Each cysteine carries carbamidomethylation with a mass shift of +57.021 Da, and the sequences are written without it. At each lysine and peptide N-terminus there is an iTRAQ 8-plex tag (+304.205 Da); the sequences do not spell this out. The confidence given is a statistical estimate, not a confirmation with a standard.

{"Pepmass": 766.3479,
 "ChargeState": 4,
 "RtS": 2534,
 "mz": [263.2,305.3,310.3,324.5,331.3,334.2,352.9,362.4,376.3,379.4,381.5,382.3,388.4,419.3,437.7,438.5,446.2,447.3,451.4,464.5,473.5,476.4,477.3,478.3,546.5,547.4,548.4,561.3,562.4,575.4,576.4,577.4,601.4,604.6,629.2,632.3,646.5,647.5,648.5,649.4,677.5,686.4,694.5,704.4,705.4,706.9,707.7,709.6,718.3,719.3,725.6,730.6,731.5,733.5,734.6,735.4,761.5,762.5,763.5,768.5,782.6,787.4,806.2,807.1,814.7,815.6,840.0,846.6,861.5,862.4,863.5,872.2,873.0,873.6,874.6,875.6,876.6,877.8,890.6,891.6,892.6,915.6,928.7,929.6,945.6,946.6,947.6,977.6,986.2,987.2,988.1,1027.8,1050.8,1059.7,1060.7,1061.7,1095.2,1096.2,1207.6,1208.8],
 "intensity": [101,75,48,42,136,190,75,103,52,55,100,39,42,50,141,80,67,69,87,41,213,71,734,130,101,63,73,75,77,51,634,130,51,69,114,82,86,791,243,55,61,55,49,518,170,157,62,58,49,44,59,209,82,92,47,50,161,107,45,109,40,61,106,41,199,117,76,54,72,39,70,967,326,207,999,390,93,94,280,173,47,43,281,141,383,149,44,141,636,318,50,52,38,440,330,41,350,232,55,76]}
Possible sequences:
1. GDVAGGLAM[Oxidation]DIDNCSVM[Oxidation]AVDCEDRR (0.99)
Modified residues: oxidation on M9 and oxidation on M17; Formula: C113[13C]7H200N37[15N]O47S4; Calculated mass: 3061.3516 Da; Mass error: +3.6 ppm; Bonds covered: 15 of 24; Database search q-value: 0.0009
Matched peaks: y2 331.3, a1 334.2, b1 362.4, b6 2+ 381.5, b2 477.3, b2 isotope 478.3, a3 548.4, y4 575.4, b3 576.4, b3 isotope 577.4, b4 647.5, b4 isotope 648.5, b5-H2O 686.4, b5 704.4, b5 isotope 705.4, y17 3+ 706.9, y18 3+ 730.6, a6 733.5, y5 735.4, b6 761.5, y21 3+ or y13-NH3 2+ 806.2, y13 2+ 814.7, y14 2+ 872.2, b7 874.6, b7 isotope 875.6, y15 2+ 928.7, b8 945.6, b8 isotope 946.6, y16 2+ 986.2, y17 2+ 1059.7, y18 2+ 1095.2, b10 1207.6, y21 2+ 1208.8

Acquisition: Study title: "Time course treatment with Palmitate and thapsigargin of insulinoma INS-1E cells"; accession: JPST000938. This sample is of Rattus rattus origin. Proteins digested, iTRAQ 8-plex labelled, pooled, fractionated by liquid chromatography (fractions each run separately), analysed by LC-MS/MS on LTQ Orbitrap Velos. Sample conditions: material: INS-1E insulinoma cells; strain: INS-1E. The enzyme used for digestion was trypsin. Note that the data were acquired on LTQ Orbitrap Velos with CID fragmentation. Low-resolution MS/MS; allow 0.5 m/z on fragment masses.